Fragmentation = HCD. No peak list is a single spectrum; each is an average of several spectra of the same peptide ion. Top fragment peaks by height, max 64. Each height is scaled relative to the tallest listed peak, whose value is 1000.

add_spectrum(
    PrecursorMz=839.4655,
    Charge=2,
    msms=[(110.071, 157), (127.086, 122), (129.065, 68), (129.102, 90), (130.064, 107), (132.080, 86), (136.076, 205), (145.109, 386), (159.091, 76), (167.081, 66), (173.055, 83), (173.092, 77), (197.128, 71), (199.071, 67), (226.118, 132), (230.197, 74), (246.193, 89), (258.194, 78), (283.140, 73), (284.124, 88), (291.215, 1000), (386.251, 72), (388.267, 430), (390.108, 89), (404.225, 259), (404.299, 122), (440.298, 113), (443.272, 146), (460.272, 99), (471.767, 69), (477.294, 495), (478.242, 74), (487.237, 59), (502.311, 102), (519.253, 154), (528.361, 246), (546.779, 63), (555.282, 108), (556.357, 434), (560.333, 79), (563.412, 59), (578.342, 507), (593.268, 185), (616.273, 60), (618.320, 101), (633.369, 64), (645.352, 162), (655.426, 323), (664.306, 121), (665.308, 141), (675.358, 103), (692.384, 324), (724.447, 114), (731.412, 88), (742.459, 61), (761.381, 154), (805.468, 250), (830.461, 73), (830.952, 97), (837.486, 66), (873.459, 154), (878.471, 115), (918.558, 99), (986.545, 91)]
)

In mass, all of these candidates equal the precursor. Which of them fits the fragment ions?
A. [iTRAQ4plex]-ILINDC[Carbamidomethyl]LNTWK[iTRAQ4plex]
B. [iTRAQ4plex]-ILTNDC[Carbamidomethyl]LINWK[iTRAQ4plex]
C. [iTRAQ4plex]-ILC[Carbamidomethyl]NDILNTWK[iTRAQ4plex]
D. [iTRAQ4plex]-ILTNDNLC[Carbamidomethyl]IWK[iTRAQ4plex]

C - [iTRAQ4plex]-ILC[Carbamidomethyl]NDILNTWK[iTRAQ4plex]. Match counts for b and y ions: 8 for A, 4 for B, 10 for C and 4 for D.

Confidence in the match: secure, 99%
Fragment matches:
- 291.22: y1+
- 477.29: y2+
- 578.34: y3+
- 692.38: y4+
- 805.47: y5+
- 918.56: y6+
- 258.19: b1+
- 645.35: b4+
- 873.46: b6+
- 986.55: b7+
- 460.27: y2-NH3+
- 560.33: y3-H2O+
- 675.36: y4-NH3+
- 230.20: a1+
- 830.46: parent-H2O++
- 830.95: parent-NH3++
- 390.11: internal C[Carbamidomethyl]ND
- 159.09: Imm-W
- 145.11: intact tag